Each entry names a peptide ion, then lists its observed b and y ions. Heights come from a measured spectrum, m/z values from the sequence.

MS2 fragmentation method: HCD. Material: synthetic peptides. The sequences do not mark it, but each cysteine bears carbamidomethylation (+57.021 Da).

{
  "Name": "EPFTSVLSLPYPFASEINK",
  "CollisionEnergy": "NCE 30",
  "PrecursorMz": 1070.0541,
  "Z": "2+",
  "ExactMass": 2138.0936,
  "mzs": [147.113, 227.103, 261.156, 374.171, 374.240, 475.219, 503.282, 562.251, 590.314, 774.403, 861.435, 905.473, 974.519, 1068.536, 1165.589, 1278.673, 1365.705, 1478.789, 1577.857, 1664.889],
  "intensities": [21, 32, 74, 18, 49, 47, 40, 43, 136, 79, 46, 482, 56, 48, 999, 193, 328, 245, 40, 59],
  "label": ["y1", "b2", "y2", "b3", "y3", "b4", "y4", "b5", "y5", "b7", "b8", "y8", "b9", "y9", "y10", "y11", "y12", "y13", "y14", "y15"]
}

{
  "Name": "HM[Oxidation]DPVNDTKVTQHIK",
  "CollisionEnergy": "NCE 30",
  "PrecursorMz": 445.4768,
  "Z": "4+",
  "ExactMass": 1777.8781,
  "mzs": [147.113, 249.094, 260.197, 285.102, 313.685, 397.256, 400.129, 427.266, 477.790, 497.181, 525.314, 535.304, 592.325, 596.250, 626.362, 690.386, 725.430, 853.525, 954.573],
  "intensities": [315, 76, 143, 35, 31, 110, 999, 99, 283, 712, 31, 178, 709, 136, 351, 20, 339, 107, 30],
  "label": ["y1", "b4(2+)", "y2", "b2", "y5(2+)", "y3", "b3", "y7(2+)", "y8(2+)", "b4", "y4", "y9(2+)", "y10(2+)", "b5", "y5", "y12(2+)", "y6", "y7", "y8"]
}

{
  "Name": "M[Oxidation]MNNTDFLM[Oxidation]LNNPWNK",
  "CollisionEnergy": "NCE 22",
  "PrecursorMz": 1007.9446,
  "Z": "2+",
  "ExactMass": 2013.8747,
  "mzs": [261.156, 279.083, 507.169, 544.288, 658.331, 723.244, 772.374, 885.458, 1032.493, 1145.577, 1292.646, 1357.558, 1407.673, 1471.601, 1508.720, 1736.806],
  "intensities": [192, 139, 167, 999, 175, 197, 226, 631, 502, 454, 222, 182, 480, 696, 167, 205],
  "label": ["y2", "b2", "b4", "y4", "y5", "b6", "y6", "y7", "y8", "y9", "y10", "b11", "y11", "b12", "y12", "y14"]
}

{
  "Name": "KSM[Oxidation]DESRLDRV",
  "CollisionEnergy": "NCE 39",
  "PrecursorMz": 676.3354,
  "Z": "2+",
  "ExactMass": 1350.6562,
  "mzs": [118.086, 216.134, 274.187, 329.703, 373.219, 437.741, 478.197, 495.254, 502.298, 612.288, 617.796, 745.432, 874.474, 1078.483],
  "intensities": [73, 63, 999, 114, 225, 590, 60, 158, 204, 68, 281, 109, 120, 102],
  "label": ["y1", "b2", "y2", "y5(2+)", "y6(2+)", "y7(2+)", "b4", "y8(2+)", "y4", "y10(2+)", "b10(2+)", "y6", "y7", "b9"]
}

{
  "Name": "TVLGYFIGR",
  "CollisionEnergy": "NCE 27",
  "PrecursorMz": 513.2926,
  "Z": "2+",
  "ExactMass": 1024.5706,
  "mzs": [175.119, 201.123, 232.140, 314.207, 328.182, 345.224, 371.229, 413.235, 462.769, 492.293, 534.292, 655.356, 681.361, 712.378, 825.462, 924.530],
  "intensities": [11, 440, 28, 41, 23, 40, 18, 73, 3, 121, 4, 118, 2, 541, 999, 9],
  "label": ["y1", "b2", "y2", "b3", "y5(2+)", "y3", "b4", "y7(2+)", "y8(2+)", "y4", "b5", "y5", "b6", "y6", "y7", "y8"]
}

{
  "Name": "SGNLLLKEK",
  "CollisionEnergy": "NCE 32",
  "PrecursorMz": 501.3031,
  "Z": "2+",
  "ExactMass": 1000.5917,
  "mzs": [145.061, 147.113, 259.104, 276.155, 315.713, 372.188, 372.255, 404.250, 429.276, 457.787, 485.272, 517.334, 598.356, 630.419, 743.503, 855.493, 857.545, 914.567],
  "intensities": [331, 317, 922, 334, 10, 349, 48, 460, 197, 224, 130, 780, 37, 999, 383, 85, 142, 41],
  "label": ["b2", "y1", "b3", "y2", "y5(2+)", "b4", "y6(2+)", "y3", "y7(2+)", "y8(2+)", "b5", "y4", "b6", "y5", "y6", "b8", "y7", "y8"]
}

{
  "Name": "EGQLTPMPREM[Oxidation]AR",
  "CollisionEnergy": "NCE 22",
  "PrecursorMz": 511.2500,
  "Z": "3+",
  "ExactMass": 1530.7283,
  "mzs": [187.071, 315.130, 388.198, 428.214, 502.244, 529.262, 552.768, 609.310, 673.339, 701.850],
  "intensities": [5, 45, 20, 8, 999, 5, 500, 320, 33, 27],
  "label": ["b2", "b3", "y6(2+)", "b4", "y8(2+)", "b5", "y9(2+)", "y10(2+)", "y11(2+)", "y12(2+)"]
}

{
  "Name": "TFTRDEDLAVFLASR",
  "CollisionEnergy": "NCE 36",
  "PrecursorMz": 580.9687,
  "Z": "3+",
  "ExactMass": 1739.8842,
  "mzs": [175.119, 223.640, 249.123, 262.151, 297.174, 333.188, 433.188, 446.272, 489.730, 506.272, 525.249, 574.783, 593.341, 621.299, 692.409, 746.891, 750.342, 763.446, 820.426, 865.369, 876.530, 978.453, 1049.490, 1148.558, 1235.627, 1295.627],
  "intensities": [160, 5, 35, 87, 23, 450, 51, 568, 19, 23, 10, 4, 999, 29, 396, 78, 35, 168, 14, 738, 16, 234, 435, 89, 5, 12],
  "label": ["y1", "y4(2+)", "b2", "y2", "y5(2+)", "y3", "b7(2+)", "y4", "b8(2+)", "b4", "b9(2+)", "b10(2+)", "y5", "b5", "y6", "y13(2+)", "b6", "y7", "y14(2+)", "b7", "y8", "b8", "b9", "b10", "y11", "b11"]
}

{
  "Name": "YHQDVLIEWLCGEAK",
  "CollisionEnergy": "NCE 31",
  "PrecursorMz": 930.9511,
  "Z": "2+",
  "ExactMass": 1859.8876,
  "mzs": [147.113, 218.150, 301.130, 347.193, 404.214, 429.188, 544.215, 564.245, 643.283, 677.329, 756.367, 849.419, 863.408, 869.452, 992.451, 998.494, 1105.535, 1184.573, 1218.619, 1297.658, 1317.687, 1432.714, 1560.773],
  "intensities": [89, 113, 999, 11, 131, 249, 201, 275, 235, 158, 223, 198, 253, 140, 311, 109, 262, 45, 255, 30, 76, 132, 145],
  "label": ["y1", "y2", "b2", "y3", "y4", "b3", "b4", "y5", "b5", "y6", "b6", "y14(2+)", "y7", "b7", "y8", "b8", "y9", "b9", "y10", "b10", "y11", "y12", "y13"]
}

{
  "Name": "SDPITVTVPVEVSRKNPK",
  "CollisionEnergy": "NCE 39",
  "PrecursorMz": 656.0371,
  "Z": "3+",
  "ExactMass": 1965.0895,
  "mzs": [147.113, 203.066, 244.166, 300.119, 358.208, 413.203, 414.756, 479.277, 486.303, 514.251, 528.812, 577.338, 626.872, 642.405, 677.396, 726.930, 729.437, 777.454, 828.505, 910.499, 957.548, 1056.616, 1153.669, 1252.737, 1353.785],
  "intensities": [204, 92, 246, 224, 49, 25, 29, 51, 18, 19, 45, 811, 87, 17, 73, 33, 85, 75, 106, 91, 198, 89, 999, 51, 68],
  "label": ["y1", "b2", "y2", "b3", "y3", "b4", "y7(2+)", "y8(2+)", "y4", "b5", "y9(2+)", "y10(2+)", "y11(2+)", "y5", "y12(2+)", "y13(2+)", "y6", "y14(2+)", "y7", "b17(2+)", "y8", "y9", "y10", "y11", "y12"]
}